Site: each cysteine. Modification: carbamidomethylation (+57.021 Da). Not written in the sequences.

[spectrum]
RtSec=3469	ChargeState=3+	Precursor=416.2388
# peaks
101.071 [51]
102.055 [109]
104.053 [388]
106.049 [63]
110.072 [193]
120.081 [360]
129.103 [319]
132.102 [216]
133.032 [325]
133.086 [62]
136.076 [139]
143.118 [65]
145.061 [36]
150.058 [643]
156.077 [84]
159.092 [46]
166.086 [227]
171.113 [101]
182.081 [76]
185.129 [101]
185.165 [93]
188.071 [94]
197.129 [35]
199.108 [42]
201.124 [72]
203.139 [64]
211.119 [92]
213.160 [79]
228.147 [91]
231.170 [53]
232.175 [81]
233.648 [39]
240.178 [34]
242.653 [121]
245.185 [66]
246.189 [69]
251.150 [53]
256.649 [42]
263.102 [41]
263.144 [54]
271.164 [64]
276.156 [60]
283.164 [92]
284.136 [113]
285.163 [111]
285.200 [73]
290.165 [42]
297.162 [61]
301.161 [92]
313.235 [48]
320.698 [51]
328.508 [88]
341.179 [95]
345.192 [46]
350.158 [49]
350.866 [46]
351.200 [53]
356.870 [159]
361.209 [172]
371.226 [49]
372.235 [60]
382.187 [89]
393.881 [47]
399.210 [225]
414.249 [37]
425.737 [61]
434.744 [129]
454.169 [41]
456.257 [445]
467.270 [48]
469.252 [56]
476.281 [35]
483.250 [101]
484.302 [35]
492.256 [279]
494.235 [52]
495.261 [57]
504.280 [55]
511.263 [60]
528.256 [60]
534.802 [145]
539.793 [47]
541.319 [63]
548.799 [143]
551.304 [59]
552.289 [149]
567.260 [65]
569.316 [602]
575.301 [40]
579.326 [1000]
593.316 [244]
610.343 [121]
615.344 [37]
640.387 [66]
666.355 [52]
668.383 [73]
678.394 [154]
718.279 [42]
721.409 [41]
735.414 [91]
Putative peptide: QRNLGVSGRIF - 99%
Formula: C54H91N19O15
Calculated mass: 1245.6942 Da
Intensity explained: 30%
Bond coverage: 5 of 10
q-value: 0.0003
Species: Homo sapiens
Precursor neutral mass: 1245.695 Da
Termini: one end was not made by the enzyme
Residues the ladder does not order: Q1-N3, S7-I10
What each peak is: 166.086 = y1, 579.326 = y5, 290.165 = y5^2, 678.394 = y6, 735.414 = y7, 399.210 = b3, 256.649 = b4^2, 569.316 = b5, 668.383 = b6, 541.319 = b10^2, 382.187 = b3-NH3, 551.304 = b5-H2O, 552.289 = b5-NH3, 276.156 = b5-H2O^2, 101.071 = a1, 640.387 = a6, 301.161 = int. SGR, 414.249 = int. SGRI, 120.081 = F immonium

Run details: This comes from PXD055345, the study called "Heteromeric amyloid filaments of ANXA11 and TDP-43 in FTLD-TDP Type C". Source organism: Homo sapiens. Recorded for this sample: material: prefrontal cortex, sarkosyl-insoluble filament extract; clinical group: FTLD-TDP type C; extract: sarkosyl-insoluble, chymotrypsin digest; fraction: 1. Proteins were subjected to digestion with chymotrypsin. Acquisition: HCD on Q Exactive Plus.